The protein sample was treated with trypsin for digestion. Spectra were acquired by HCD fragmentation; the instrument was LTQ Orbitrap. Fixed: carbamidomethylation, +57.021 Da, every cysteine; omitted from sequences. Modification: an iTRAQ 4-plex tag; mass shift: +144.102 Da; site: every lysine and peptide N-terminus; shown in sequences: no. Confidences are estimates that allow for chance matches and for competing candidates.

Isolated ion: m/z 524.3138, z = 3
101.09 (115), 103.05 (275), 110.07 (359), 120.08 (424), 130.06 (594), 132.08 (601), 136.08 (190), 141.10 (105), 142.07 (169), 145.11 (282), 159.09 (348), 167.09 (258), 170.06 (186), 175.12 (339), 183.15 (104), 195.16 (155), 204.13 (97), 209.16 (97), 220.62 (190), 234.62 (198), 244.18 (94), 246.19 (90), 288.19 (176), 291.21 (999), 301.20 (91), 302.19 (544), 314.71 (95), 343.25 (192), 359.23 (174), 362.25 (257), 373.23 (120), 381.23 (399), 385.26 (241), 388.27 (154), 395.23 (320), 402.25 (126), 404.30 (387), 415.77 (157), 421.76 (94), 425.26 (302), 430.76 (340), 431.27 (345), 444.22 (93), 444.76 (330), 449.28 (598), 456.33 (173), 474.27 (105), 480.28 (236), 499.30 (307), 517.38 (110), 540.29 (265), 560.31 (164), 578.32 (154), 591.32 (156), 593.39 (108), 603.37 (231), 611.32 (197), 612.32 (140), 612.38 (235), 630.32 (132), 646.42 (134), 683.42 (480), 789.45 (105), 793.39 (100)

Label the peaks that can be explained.
y1 at 175.12 | y3 at 385.26 | y4 at 499.30 | y5 at 612.38 | y6 at 683.42 | b1 2+ at 209.16 | b3 at 603.37 | b3 2+ at 302.19 | b4 at 789.45 | b4 2+ at 395.23 | b5 2+ at 444.76 | b6 2+ at 480.28 | immonium W at 159.09 | cleaved tag at 145.11

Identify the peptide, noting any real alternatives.
KGEWVALNPLR
Confidence: 0.99

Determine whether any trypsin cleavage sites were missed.
Missed cleavages: 1; C-terminal to K1.

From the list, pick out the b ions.
b1, b3, b4, b5 and b6.